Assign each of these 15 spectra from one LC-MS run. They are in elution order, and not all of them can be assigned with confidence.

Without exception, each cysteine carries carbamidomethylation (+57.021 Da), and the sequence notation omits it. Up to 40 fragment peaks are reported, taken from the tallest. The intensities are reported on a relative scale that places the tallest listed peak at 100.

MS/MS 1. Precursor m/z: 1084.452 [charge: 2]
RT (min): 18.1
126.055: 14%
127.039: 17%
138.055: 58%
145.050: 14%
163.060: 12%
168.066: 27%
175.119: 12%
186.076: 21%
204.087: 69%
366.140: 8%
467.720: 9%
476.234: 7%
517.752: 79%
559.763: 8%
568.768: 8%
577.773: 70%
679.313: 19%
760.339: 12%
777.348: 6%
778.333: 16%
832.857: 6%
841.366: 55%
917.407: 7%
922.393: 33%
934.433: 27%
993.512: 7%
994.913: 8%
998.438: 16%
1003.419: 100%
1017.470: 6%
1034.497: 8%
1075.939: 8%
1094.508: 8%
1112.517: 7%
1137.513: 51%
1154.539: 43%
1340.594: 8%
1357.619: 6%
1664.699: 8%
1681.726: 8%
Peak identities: nothing assigned
Sequence: unassigned

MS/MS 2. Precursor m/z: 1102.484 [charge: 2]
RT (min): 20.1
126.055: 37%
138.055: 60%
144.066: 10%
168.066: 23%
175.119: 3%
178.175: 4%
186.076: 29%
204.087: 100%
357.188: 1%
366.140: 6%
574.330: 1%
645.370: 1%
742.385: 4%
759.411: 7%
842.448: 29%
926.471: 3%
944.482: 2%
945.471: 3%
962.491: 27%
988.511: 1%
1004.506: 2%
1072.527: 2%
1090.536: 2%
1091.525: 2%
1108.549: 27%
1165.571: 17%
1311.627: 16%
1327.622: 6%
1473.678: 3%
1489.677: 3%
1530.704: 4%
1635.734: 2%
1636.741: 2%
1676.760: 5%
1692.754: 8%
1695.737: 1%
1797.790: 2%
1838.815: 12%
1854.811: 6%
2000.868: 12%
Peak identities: 175.119 y1; 574.330 y5; 645.370 y6; 357.188 y3-NH3; 138.055 HexNAc fragment; 144.066 HexNAc fragment; 168.066 HexNAc-2H2O; 186.076 HexNAc-H2O; 204.087 HexNAc; 366.140 HexHexNAc; 759.411 Y0; 962.491 Y1; 1108.549 Y1+Fuc; 1165.571 Y2; 1311.627 Y2+Fuc; 1327.622 Y3; 1489.677 Y4
Sequence: NASLQAR carrying about 1445 Da of N-glycan of unsettled composition
P(correct): 0.90

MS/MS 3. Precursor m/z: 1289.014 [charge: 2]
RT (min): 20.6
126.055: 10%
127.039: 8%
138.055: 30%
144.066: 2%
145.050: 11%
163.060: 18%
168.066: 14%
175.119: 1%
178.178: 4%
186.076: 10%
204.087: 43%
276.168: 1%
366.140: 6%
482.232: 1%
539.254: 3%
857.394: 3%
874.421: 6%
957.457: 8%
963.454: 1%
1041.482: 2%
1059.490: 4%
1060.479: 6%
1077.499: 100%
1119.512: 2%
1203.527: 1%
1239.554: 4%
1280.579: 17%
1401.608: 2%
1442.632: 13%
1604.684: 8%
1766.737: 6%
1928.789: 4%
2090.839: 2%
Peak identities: 175.119 y1; 276.168 y2; 138.055 HexNAc fragment; 144.066 HexNAc fragment; 168.066 HexNAc-2H2O; 186.076 HexNAc-H2O; 204.087 HexNAc; 366.140 HexHexNAc; 539.254 Y1++; 874.421 Y0; 1077.499 Y1; 1280.579 Y2; 1442.632 Y3; 1604.684 Y4; 1766.737 Y5
Sequence: NPCNITR with an N-glycan of about 1703 Da, composition not settled
P(correct): 0.90

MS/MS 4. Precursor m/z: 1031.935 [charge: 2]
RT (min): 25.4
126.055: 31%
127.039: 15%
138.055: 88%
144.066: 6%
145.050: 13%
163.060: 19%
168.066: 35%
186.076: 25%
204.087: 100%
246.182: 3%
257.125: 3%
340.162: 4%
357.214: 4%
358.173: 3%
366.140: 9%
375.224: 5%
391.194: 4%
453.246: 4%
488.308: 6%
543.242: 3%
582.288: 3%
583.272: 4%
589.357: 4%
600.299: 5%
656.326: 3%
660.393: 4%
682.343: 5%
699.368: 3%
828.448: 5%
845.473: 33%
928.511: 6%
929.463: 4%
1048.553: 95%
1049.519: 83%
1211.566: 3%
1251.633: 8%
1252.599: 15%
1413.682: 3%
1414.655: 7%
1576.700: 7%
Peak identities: nothing assigned
Sequence: unknown

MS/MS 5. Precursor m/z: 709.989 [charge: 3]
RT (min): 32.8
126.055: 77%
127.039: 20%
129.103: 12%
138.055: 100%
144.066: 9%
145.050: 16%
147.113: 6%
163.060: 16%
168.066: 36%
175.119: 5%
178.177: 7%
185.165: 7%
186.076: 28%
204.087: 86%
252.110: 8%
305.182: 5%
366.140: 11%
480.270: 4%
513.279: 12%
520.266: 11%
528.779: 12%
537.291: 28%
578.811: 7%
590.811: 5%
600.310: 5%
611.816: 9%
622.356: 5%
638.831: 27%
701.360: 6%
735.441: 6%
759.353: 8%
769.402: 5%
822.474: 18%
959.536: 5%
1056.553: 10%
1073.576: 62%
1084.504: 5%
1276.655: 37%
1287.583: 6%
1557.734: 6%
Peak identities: 147.113 y1; 305.182 y3; 622.356 y6; 735.441 y7; 822.474 y8; 959.536 y9; 480.270 y9++; 252.110 b2; 769.402 b7; 129.103 y1-H2O; 138.055 HexNAc fragment; 144.066 HexNAc fragment; 168.066 HexNAc-2H2O; 186.076 HexNAc-H2O; 204.087 HexNAc; 366.140 HexHexNAc; 537.291 Y0++; 638.831 Y1++; 1073.576 Y0; 1276.655 Y1
Sequence: N[Glycan:HexNAc2Hex4]HSLAFVGTK
P(correct): 0.90

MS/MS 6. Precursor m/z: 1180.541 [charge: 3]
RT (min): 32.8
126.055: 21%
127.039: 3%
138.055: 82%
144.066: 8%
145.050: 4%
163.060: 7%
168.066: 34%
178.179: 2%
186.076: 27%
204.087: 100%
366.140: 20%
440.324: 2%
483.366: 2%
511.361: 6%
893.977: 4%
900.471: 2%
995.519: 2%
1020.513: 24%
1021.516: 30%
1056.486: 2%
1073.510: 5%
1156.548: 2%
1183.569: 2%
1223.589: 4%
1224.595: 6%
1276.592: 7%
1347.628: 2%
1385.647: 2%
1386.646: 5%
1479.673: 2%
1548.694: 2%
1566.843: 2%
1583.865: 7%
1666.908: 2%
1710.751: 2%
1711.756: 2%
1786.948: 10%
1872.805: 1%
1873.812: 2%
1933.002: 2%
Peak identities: nothing assigned
Sequence: no reliable match

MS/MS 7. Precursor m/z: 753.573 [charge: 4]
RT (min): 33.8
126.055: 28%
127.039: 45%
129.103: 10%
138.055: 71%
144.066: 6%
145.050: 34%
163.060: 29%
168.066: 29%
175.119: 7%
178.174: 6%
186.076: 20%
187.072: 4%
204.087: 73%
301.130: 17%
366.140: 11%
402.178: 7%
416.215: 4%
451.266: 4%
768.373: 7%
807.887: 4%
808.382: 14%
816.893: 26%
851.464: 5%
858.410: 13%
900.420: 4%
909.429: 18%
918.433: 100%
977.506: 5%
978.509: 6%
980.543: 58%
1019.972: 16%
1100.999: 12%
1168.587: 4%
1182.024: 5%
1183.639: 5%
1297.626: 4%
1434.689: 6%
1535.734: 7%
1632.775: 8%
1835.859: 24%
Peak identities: 175.119 y1; 451.266 y3; 851.464 y7; 301.130 b2; 402.178 b3; 138.055 HexNAc fragment; 144.066 HexNAc fragment; 168.066 HexNAc-2H2O; 186.076 HexNAc-H2O; 204.087 HexNAc; 366.140 HexHexNAc; 816.893 Y0++; 918.433 Y1++; 1019.972 Y2++; 1100.999 Y3++; 1182.024 Y4++; 1632.775 Y0; 1835.859 Y1
Sequence: YHTHEN[Glycan:HexNAc2Hex6]GTLEIYR
P(correct): 0.90

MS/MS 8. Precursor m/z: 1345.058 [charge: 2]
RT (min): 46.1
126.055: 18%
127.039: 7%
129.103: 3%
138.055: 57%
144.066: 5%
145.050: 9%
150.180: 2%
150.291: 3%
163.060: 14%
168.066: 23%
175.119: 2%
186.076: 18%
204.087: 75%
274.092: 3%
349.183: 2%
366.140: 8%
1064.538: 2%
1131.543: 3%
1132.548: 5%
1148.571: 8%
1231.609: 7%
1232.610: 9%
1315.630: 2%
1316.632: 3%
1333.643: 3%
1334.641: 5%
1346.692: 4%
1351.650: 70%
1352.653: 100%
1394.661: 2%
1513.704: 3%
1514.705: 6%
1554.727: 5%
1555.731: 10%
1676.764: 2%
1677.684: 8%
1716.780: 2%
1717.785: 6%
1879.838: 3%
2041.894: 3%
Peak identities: 175.119 y1; 349.183 y3; 138.055 HexNAc fragment; 144.066 HexNAc fragment; 168.066 HexNAc-2H2O; 186.076 HexNAc-H2O; 204.087 HexNAc; 366.140 HexHexNAc; 1148.571 Y0; 1351.650 Y1; 1554.727 Y2; 1716.780 Y3; 1352.653 Y1 isotope
Sequence: GTEWLVN[Glycan:HexNAc2Hex7]SSR
P(correct): 0.90

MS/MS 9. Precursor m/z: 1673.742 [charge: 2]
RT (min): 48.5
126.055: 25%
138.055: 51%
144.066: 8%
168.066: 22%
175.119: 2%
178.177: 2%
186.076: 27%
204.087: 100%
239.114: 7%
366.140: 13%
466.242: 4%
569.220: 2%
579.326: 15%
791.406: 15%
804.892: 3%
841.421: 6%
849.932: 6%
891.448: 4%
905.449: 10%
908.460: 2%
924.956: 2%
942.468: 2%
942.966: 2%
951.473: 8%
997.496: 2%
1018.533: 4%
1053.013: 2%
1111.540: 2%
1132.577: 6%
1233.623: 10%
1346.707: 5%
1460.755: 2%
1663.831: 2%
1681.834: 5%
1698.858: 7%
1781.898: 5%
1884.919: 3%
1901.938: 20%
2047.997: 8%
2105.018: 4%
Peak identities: 175.119 y1; 579.326 y4; 791.406 y6; 905.449 y7; 1018.533 y8; 1132.577 y9; 1346.707 y11; 1460.755 y12; 239.114 b2; 466.242 b4; 908.460 b8; 1233.623 b11; 138.055 HexNAc fragment; 144.066 HexNAc fragment; 168.066 HexNAc-2H2O; 186.076 HexNAc-H2O; 204.087 HexNAc; 366.140 HexHexNAc; 849.932 Y0++; 951.473 Y1++; 1053.013 Y2++; 1698.858 Y0; 1901.938 Y1; 2047.997 Y1+Fuc; 2105.018 Y2
Sequence: THN[Glycan:HexNAc5Hex3Fuc1]LTNLNPDLQYR
P(correct): 0.90

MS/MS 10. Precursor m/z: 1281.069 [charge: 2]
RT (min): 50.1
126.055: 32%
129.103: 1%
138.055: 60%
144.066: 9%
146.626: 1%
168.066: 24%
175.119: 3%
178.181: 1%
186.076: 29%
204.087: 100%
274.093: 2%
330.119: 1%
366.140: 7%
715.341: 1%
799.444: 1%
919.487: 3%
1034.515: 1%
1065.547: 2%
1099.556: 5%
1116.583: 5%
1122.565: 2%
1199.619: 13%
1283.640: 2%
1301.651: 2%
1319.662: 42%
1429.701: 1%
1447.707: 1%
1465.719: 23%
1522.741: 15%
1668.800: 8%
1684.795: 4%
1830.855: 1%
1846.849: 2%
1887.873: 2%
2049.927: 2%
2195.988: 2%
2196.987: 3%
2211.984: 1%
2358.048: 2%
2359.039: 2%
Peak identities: 175.119 y1; 715.341 b7; 138.055 HexNAc fragment; 144.066 HexNAc fragment; 168.066 HexNAc-2H2O; 186.076 HexNAc-H2O; 204.087 HexNAc; 366.140 HexHexNAc; 1116.583 Y0; 1319.662 Y1; 1465.719 Y1+Fuc; 1522.741 Y2; 1668.800 Y2+Fuc; 1684.795 Y3; 1846.849 Y4
Sequence: VWDTAAALN[Glycan:HexNAc4Hex3Fuc1]R
P(correct): 0.90

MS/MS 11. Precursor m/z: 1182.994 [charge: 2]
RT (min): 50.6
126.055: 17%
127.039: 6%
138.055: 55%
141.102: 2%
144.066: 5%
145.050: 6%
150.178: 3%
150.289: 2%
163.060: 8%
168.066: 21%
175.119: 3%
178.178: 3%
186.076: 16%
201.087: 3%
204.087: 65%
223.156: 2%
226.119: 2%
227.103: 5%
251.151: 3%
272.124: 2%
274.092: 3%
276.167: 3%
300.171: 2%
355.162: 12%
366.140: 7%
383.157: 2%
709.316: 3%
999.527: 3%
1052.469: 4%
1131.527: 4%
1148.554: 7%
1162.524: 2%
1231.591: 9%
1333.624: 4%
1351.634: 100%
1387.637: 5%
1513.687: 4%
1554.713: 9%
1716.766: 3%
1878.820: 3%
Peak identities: 175.119 y1; 276.167 y2; 300.171 b2; 138.055 HexNAc fragment; 144.066 HexNAc fragment; 168.066 HexNAc-2H2O; 186.076 HexNAc-H2O; 204.087 HexNAc; 366.140 HexHexNAc; 1148.554 Y0; 1351.634 Y1; 1554.713 Y2; 1716.766 Y3; 1878.820 Y4
Sequence: IWCLGN[Glycan:HexNAc2Hex5]ETR
P(correct): 0.90

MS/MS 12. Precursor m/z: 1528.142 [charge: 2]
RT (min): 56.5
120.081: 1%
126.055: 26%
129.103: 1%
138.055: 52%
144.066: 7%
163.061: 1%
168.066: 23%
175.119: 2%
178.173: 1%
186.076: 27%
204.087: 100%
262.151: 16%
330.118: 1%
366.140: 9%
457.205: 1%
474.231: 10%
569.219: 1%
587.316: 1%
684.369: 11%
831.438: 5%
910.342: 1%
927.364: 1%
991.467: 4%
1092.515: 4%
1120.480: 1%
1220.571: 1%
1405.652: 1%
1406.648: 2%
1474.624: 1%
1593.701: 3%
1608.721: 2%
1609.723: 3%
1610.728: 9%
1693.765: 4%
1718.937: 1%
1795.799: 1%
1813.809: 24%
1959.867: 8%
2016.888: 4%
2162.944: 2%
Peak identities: 175.119 y1; 262.151 y2; 474.231 y4; 587.316 y5; 684.369 y6; 831.438 y7; 991.467 y8; 1092.515 y9; 1220.571 y10; 927.364 b7; 457.205 y4-NH3; 910.342 b7-NH3; 1120.480 b9-NH3; 138.055 HexNAc fragment; 144.066 HexNAc fragment; 168.066 HexNAc-2H2O; 186.076 HexNAc-H2O; 204.087 HexNAc; 366.140 HexHexNAc; 1610.728 Y0; 1813.809 Y1; 1959.867 Y1+Fuc; 2016.888 Y2; 2162.944 Y2+Fuc; 120.081 imm F
Sequence: FEN[Glycan:HexNAc4Hex3Fuc1]QTCFPLPDSR
P(correct): 0.90

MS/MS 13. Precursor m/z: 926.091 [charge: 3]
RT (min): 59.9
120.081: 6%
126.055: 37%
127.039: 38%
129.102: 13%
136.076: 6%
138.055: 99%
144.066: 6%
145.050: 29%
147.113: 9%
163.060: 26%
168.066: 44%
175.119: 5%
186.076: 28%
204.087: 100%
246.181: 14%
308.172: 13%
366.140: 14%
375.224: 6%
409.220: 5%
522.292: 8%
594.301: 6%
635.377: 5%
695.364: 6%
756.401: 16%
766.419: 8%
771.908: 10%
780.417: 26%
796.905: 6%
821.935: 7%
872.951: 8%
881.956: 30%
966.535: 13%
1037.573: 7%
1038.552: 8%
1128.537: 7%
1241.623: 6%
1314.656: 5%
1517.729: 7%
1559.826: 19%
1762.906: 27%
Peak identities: 147.113 y1; 246.181 y2; 375.224 y3; 522.292 y4; 635.377 y5; 766.419 y6; 966.535 y8; 1037.573 y9; 695.364 y12++; 308.172 b3; 409.220 b4; 594.301 b6; 1314.656 b12; 129.102 y1-H2O; 138.055 HexNAc fragment; 144.066 HexNAc fragment; 168.066 HexNAc-2H2O; 186.076 HexNAc-H2O; 204.087 HexNAc; 366.140 HexHexNAc; 780.417 Y0++; 881.956 Y1++; 1559.826 Y0; 1762.906 Y1; 120.081 imm F
Sequence: LGHTN[Glycan:HexNAc2Hex5]ASIMLFEVK
P(correct): 0.90

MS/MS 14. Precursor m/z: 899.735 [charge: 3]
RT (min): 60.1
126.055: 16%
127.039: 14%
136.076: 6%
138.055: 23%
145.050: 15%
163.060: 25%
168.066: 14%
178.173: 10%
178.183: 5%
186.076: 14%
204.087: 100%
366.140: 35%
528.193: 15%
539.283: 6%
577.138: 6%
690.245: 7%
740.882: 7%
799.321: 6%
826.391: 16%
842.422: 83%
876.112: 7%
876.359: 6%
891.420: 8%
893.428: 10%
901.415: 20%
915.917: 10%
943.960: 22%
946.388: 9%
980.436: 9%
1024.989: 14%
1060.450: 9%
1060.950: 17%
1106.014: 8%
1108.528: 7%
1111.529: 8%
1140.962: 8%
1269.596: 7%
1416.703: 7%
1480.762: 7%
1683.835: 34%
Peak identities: nothing assigned
Sequence: none found

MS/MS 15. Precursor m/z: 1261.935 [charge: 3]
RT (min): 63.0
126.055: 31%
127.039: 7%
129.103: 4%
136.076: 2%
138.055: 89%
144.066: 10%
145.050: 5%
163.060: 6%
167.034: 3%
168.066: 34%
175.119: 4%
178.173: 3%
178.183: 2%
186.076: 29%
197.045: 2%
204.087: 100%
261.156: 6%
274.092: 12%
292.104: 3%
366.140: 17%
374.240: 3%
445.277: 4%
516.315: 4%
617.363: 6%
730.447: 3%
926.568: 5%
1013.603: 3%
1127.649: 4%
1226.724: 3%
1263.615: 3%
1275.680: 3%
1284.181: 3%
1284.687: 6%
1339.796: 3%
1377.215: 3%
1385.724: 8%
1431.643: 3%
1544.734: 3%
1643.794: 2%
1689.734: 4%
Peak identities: 261.156 y2; 374.240 y3; 445.277 y4; 516.315 y5; 617.363 y6; 730.447 y7; 926.568 y9; 1013.603 y10; 1127.649 y11; 1339.796 y13; 129.103 y1-H2O; 138.055 HexNAc fragment; 144.066 HexNAc fragment; 168.066 HexNAc-2H2O; 186.076 HexNAc-H2O; 204.087 HexNAc; 366.140 HexHexNAc; 1284.181 Y0++; 1385.724 Y1++; 1284.687 Y0++ isotope
Sequence: LGTEAMSTNHSVIVNSPVITAAINK carrying about 1216 Da of N-glycan of unsettled composition
P(correct): 0.90

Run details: Sample conditions: organism: Mus musculus; material: brain; treatment: untreated; extract: MAX glycopeptide enrichment. enzyme=trypsin. MS instrument: Orbitrap Fusion Lumos | fragmentation: HCD.